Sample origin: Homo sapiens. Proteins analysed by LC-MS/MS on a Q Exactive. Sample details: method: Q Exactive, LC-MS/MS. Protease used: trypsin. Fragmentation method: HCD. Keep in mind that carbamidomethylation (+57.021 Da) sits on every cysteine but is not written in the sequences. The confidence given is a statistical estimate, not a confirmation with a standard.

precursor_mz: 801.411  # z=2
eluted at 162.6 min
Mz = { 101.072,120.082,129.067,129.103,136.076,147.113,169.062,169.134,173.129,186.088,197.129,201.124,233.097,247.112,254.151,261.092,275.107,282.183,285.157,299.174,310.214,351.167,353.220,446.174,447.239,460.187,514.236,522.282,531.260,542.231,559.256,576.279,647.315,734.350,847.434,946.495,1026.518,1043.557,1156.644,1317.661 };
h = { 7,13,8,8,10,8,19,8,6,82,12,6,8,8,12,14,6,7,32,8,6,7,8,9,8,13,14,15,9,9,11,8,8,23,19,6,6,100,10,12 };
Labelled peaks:
y1: 147.113
y3: 447.239
y4: 576.279
y5: 647.315
y6: 734.350
y7: 847.434
y8: 946.495
y9: 1043.557
y9++: 522.282
y10: 1156.644
b2: 186.088
b3: 285.157
y1-H2O: 129.103
y4-NH3: 559.256
b2-NH3: 169.062
int PV-CO: 169.134
int IS-CO: 173.129
int PV: 197.129
int IS: 201.124
int LPV: 310.214
imm. Q: 101.072
Match: GQVCLPVISAENWK as its M+1 isotope
Posterior probability: 70%
Competing matches: GQ(deam)VCLPVISAENWK (20%)
Measured neutral mass: 1600.807 Da (M+1 peak)